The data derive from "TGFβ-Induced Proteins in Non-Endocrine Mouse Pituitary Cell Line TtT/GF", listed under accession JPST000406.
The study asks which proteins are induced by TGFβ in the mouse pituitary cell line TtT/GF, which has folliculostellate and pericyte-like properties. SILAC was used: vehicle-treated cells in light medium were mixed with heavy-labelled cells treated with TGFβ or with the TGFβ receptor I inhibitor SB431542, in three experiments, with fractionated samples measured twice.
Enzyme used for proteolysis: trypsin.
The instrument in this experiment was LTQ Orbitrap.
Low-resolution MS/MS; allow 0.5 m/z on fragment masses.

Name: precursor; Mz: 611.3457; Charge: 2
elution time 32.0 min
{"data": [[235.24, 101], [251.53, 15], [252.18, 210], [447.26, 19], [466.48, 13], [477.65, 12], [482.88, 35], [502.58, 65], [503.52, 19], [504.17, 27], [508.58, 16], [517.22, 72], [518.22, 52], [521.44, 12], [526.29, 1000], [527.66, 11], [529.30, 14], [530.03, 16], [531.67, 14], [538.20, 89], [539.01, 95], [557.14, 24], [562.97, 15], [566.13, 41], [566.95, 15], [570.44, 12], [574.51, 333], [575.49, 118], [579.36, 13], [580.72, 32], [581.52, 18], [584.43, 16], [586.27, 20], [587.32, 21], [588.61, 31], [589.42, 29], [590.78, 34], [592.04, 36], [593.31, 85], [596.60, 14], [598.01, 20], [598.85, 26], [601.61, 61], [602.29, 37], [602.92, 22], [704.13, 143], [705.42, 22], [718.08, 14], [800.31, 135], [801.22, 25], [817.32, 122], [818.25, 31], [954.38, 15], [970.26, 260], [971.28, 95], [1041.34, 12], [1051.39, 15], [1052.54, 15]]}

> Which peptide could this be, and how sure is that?
* GIPHLVTHDAR[Label:13C(6)] (secure)

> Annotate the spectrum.
252.18 is y2, 504.17 is y4, 704.13 is y6, 817.32 is y7, 526.29 is y9 2+, 970.26 is b9, 587.32 is y5-H2O, 800.31 is y7-NH3, 517.22 is y9-H2O 2+, 602.29 is prec-H2O 2+, 801.22 is y7-NH3 M+1, 818.25 is y7 M+1, 971.28 is b9 M+1

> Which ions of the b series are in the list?
b9.

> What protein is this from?
Small ribosomal subunit protein eS4 (Rps4x, P62702), residues 135 to 145 (other genes whose proteins hold it: 1).